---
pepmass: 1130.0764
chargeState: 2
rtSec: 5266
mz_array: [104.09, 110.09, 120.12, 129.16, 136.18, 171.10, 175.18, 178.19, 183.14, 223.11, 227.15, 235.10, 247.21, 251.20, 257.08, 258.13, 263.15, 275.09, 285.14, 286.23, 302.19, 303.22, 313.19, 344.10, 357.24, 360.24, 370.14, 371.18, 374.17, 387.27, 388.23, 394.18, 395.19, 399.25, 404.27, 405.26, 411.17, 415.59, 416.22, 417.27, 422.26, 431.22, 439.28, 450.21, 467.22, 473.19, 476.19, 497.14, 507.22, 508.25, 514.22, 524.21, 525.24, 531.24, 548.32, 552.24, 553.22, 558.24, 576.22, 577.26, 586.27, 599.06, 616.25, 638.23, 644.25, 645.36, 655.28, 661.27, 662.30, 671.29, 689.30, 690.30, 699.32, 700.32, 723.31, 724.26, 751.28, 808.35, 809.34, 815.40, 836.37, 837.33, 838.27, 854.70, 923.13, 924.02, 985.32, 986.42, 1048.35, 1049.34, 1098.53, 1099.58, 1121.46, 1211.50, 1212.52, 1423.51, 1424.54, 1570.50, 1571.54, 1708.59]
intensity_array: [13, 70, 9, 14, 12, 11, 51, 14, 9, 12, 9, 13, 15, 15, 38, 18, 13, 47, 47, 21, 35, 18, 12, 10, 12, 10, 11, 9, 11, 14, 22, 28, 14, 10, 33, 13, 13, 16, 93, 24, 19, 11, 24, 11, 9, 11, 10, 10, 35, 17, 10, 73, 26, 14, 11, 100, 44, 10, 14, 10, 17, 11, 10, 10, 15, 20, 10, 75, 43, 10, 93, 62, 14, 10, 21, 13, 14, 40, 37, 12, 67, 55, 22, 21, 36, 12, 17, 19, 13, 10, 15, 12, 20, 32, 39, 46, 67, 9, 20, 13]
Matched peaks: 175.18 is y1 +R | 416.22 is y3 +IQ | 531.24 is y4 +D | 751.28 is y6 +GY | 985.32 is y8 +FS | 1098.53 is y9 +L | 1211.50 is y10 +L | 1423.51 is y12 +PD | 923.13 is y15++ +HHF | 171.10 is b2 +LG | 302.19 is b3 +M | 552.24 is b5 +LH | 689.30 is b6 +H | 836.37 is b7 +F | 1048.35 is b9 +PD | 285.14 is y2-H2O | 514.22 is y4-NH3 | 671.29 is b6-H2O | 387.27 is a4 | 524.21 is a5 | 661.27 is a6 | 808.35 is a7 | 104.09 is immonium M | 110.09 is immonium H | 120.12 is immonium F | 136.18 is immonium Y | 417.27 is y3 13C | 553.22 is b5 13C | 1049.34 is b9 13C | 1099.58 is y9 13C
Sequences that fit: {"LGMLHHFPDLLFSGYDIQR": "99%"}
Modifications: none
Elemental formula: C105H155N27O27S
Error: +3.4 ppm
Share of listed intensity explained: 46%
Backbone bonds with an ion: 13 of 18
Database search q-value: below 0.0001
Observed mass: 2258.138 Da

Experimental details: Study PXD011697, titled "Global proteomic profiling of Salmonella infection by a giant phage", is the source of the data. Source organism: Salmonella phage SPN3US. Sample conditions: material: cells; medium: M9CA medium with glucose. Peptides were produced with trypsin as the protease. Which instrument? Orbitrap Fusion Lumos. Fragment tolerance: 0.5 m/z.